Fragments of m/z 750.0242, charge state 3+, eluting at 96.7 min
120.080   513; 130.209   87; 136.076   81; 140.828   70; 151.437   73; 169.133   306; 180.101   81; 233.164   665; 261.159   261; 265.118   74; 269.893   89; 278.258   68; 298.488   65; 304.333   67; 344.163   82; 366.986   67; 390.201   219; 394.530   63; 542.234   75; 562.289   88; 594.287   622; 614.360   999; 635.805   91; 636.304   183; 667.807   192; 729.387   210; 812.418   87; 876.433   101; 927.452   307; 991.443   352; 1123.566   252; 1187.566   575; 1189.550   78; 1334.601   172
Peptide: FLEYFTIM[+15.9949]PVDM[+15.9949]DPSGVVR - high, 90%
Formula: C102H154N22O31S2
Mass error: -3.7 ppm
Bond coverage: 7 of 18
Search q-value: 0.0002
Protein's organism: Nitrososphaera viennensis
Order not fixed by the main ion series: F1-L2, Y4-I7, P9-V10, D11-M12, P14-R19
Assigned peaks:
| m/z | ion |
|---|---|
| 614.360 | y6 |
| 729.387 | y7 |
| 991.443 | y9 |
| 1187.566 | y11 |
| 594.287 | y11^2 |
| 1334.601 | y12 |
| 667.807 | y12^2 |
| 261.159 | b2 |
| 390.201 | b3 |
| 812.418 | y8-CH4SO |
| 927.452 | y9-CH4SO |
| 1123.566 | y11-CH4SO |
| 562.289 | y11-CH4SO^2 |
| 635.805 | y12-CH4SO^2 |
| 233.164 | a2 |
| 344.163 | internal M[+15.9949]PV |
| 120.080 | immonium F |
| 136.076 | immonium Y |

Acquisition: Sample origin: Nitrososphaera viennensis EN76. Sample conditions: strain: EN76; material: membrane protein complex (ammonia monooxygenase band); treatment: DSSO cross-linking; medium: freshwater medium with ammonium chloride and pyruvate, continuous culture; extract: DDM membrane extract, BN-PAGE band 7. The digesting enzyme was trypsin. Fragmentation: HCD; instrument: Q Exactive HF.